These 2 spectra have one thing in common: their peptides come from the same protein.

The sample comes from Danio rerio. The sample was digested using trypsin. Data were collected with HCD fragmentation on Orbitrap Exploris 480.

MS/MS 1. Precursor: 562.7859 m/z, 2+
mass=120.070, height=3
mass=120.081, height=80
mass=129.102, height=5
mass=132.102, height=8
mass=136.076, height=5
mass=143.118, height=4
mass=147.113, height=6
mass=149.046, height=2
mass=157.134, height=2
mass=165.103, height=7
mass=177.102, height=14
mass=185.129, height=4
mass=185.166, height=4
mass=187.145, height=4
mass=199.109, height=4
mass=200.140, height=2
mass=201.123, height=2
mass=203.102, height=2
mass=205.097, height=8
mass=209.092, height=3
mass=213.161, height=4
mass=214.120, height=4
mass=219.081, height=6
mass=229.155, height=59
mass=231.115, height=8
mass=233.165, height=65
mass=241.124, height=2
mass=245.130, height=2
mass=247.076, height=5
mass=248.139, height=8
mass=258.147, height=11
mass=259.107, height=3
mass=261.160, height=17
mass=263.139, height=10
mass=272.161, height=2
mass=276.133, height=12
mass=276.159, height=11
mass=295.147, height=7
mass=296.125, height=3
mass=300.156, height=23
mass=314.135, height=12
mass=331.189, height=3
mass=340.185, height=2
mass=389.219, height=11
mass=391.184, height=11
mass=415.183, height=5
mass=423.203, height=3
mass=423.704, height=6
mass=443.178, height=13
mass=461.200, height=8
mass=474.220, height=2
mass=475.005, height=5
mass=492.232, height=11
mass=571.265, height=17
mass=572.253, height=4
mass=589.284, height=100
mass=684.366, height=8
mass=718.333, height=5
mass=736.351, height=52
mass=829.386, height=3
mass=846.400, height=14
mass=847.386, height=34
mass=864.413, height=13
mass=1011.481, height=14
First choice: LFQFPTDEK
ID confidence: near certain
Other contenders: none found
Annotated peaks: 120.08 [Imm-F], 129.10 [y1-H2O], 147.11 [y1], 199.11 [PT internal], 233.17 [a2], 245.13 [FP internal], 248.14 [FQ-CO internal], 258.15 [y2-H2O], 261.16 [b2], 276.13 [FQ internal], 276.16 [y2], 295.15 [y5 2+], 296.13 [PTD-H2O internal], 314.14 [PTD internal], 389.22 [b3], 391.18 [y3], 423.20 [FQF internal], 423.70 [y7-H2O 2+], 443.18 [PTDE internal], 474.22 [y4-H2O], 492.23 [y4], 572.25 [y5-NH3], 589.28 [y5], 736.35 [y6], 846.40 [y7-H2O], 847.39 [y7-NH3], 864.41 [y7], 1011.48 [y8]

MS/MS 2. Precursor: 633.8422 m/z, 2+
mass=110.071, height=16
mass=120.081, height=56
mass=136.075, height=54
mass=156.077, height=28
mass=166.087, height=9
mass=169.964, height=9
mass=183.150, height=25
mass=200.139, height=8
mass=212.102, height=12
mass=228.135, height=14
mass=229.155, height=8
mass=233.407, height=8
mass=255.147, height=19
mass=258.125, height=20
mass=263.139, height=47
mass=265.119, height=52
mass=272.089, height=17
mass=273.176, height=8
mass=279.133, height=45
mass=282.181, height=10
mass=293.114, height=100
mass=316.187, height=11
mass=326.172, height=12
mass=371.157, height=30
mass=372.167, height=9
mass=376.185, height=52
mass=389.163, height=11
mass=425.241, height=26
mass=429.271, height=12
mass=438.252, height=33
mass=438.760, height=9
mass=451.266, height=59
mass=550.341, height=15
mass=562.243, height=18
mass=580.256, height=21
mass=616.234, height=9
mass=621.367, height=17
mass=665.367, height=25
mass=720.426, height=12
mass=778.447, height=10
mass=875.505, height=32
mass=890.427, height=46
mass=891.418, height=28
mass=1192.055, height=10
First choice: YEVPIDVPVVH
ID confidence: near certain
Other contenders: none found
Annotated peaks: 110.07 [Imm-H], 136.08 [Imm-Y], 156.08 [y1], 255.15 [y2], 265.12 [a2], 293.11 [b2], 326.17 [EVP internal], 425.24 [VPID internal], 438.25 [y8 2+], 451.27 [y4], 550.34 [y5], 665.37 [y6], 778.45 [y7], 875.51 [y8]

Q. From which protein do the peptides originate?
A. Lysosomal alpha-glucosidase isoform X1 (gaa2, A0A8M3AXU8).

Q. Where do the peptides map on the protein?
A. YEVPIDVPVVH (223-233), LFQFPTDEK (760-768).

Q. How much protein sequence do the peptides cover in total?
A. 20 of the 966 residues, or 2%.